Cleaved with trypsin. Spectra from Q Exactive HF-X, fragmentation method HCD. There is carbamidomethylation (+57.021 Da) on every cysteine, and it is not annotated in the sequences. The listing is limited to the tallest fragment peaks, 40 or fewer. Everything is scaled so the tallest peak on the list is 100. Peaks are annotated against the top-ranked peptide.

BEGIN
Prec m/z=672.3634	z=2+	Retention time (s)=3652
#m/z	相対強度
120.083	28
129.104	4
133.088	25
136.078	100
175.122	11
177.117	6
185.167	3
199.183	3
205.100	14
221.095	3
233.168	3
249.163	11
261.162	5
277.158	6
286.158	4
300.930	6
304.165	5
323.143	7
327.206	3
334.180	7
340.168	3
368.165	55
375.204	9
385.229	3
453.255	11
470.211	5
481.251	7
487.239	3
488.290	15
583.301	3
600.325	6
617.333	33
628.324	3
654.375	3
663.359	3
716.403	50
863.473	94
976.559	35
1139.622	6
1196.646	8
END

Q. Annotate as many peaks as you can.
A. [(175.122, "y(1) +R"), (304.165, "y(2) +E"), (375.204, "y(3) +A"), (488.290, "y(4) +L"), (617.333, "y(5) +E"), (716.403, "y(6) +V"), (863.473, "y(7) +F"), (976.559, "y(8) +L"), (1139.622, "y(9) +Y"), (1196.646, "y(10) +G"), (205.100, "b(2) +FG"), (368.165, "b(3) +Y"), (481.251, "b(4) +L"), (628.324, "b(5) +F"), (286.158, "y(2)-H2O"), (340.168, "a(3)"), (453.255, "a(4)"), (600.325, "a(5)"), (663.359, "precursor-H2O²⁺"), (221.095, "internal GY"), (233.168, "internal LF-CO"), (249.163, "internal YL-CO"), (261.162, "internal LF"), (277.158, "internal YL"), (334.180, "internal GYL"), (120.083, "immonium F"), (136.078, "immonium Y")]

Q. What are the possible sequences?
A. FGYLFVELAER, probability 99%

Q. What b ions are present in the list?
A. b2, b3, b4 and b5.

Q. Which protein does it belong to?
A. Aminotransferase (CKN69_09970, A0A7Z8CXF3, Carnobacterium divergens), residues 95 to 105; it is shared, with other genes numbering 2.

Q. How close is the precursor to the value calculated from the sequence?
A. Theory gives m/z 672.3533; the error is then +15.0 ppm.

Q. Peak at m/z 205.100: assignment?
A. m/z: 205.100 | Ion: b(2) | Description: the first 2 residues (FG), charge 1+